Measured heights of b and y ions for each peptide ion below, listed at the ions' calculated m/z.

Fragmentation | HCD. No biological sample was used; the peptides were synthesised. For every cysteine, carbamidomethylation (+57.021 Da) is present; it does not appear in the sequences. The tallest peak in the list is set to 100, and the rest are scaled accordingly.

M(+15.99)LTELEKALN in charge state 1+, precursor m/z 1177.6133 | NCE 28
(261.1267,15) [b2]  (362.1744,5) [b3]  (445.2769,48) [y4]  (491.2170,24) [b4]  (574.3195,23) [y5]  (604.3011,25) [b5]  (687.4036,14) [y6]  (733.3437,34) [b6]  (816.4462,7) [y7]  (861.4387,22) [b7]
(917.4938,8) [y8]  (932.4758,100) [b8]  (1045.5598,93) [b9]

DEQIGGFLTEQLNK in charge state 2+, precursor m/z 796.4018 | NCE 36
(147.1128,11) [y1]  (245.0768,100) [b2]  (261.1557,36) [y2]  (373.1354,97) [b3]  (374.2398,24) [y3]  (486.2195,16) [b4]  (502.2984,28) [y4]  (543.2409,3) [b5]  (600.2624,2) [b6]  (631.3409,21) [y5]
(732.3887,38) [y6]  (747.3308,1) [b7]  (845.4727,22) [y7]  (961.4625,1) [b9]  (992.5411,8) [y8]  (1049.5626,16) [y9]  (1106.5841,62) [y10]  (1219.6681,13) [y11]

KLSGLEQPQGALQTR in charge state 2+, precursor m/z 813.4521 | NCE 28
(175.1190,6) [y1]  (242.1863,6) [b2]  (276.1666,4) [y2]  (329.2183,4) [b3]  (386.2398,2) [b4]  (404.2252,6) [y3]  (435.7432,2) [y8++]  (499.3239,9) [b5]  (517.3093,6) [y4]  (588.3464,3) [y5]
(628.3665,13) [b6]  (645.3679,14) [y6]  (692.8626,4) [y13++]  (749.4046,4) [y14++]  (756.4250,24) [b7]  (773.4265,5) [y7]  (870.4792,100) [y8]  (981.5364,9) [b9]  (998.5378,28) [y9]  (1109.5950,4) [b11]
(1127.5803,27) [y10]  (1222.6790,3) [b12]  (1240.6644,5) [y11]  (1297.6859,12) [y12]  (1350.7375,1) [b13]  (1384.7179,31) [y13]  (1451.7853,1) [b14]  (1497.8020,9) [y14]

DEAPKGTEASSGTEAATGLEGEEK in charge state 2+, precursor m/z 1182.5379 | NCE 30
(147.1128,3) [y1]  (245.0768,9) [b2]  (276.1554,12) [y2]  (316.1139,8) [b3]  (405.1980,2) [y3]  (413.1667,2) [b4]  (462.2195,27) [y4]  (541.2617,2) [b5]  (591.2620,17) [y5]  (598.2831,6) [b6]
(699.3308,6) [b7]  (704.3461,5) [y6]  (716.3154,2) [b15++]  (761.3676,18) [y7]  (828.3734,8) [b8]  (862.4153,20) [y8]  (887.4105,1) [b19++]  (899.4105,5) [b9]  (933.4524,13) [y9]  (951.9318,2) [b20++]
(976.4582,5) [y20++]  (986.4425,4) [b10]  (1004.4895,12) [y10]  (1024.9846,100) [y21++]  (1060.5032,30) [y22++]  (1073.4746,3) [b11]  (1109.4851,2) [b23++]  (1125.0244,18) [y23++]  (1130.4960,2) [b12]  (1133.5321,5) [y11]
(1231.5437,2) [b13]  (1234.5797,2) [y12]  (1291.6012,5) [y13]  (1360.5863,3) [b14]  (1378.6333,5) [y14]  (1431.6234,1) [b15]  (1465.6653,4) [y15]  (1536.7024,2) [y16]

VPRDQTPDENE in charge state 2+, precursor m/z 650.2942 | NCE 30
(148.0604,15) [y1]  (197.1284,5) [b2]  (262.1034,38) [y2]  (353.2296,5) [b3]  (391.1460,5) [y3]  (397.7114,3) [b7++]  (455.2249,19) [b8++]  (468.2565,7) [b4]  (519.7462,14) [b9++]  (576.7676,15) [b10++]
(596.3151,16) [b5]  (600.7600,13) [y10++]  (603.2256,46) [y5]  (697.3628,100) [b6]  (704.2733,6) [y6]  (909.4424,36) [b8]  (1038.4851,52) [b9]  (1103.4600,6) [y9]  (1152.5280,11) [b10]  (1200.5127,8) [y10]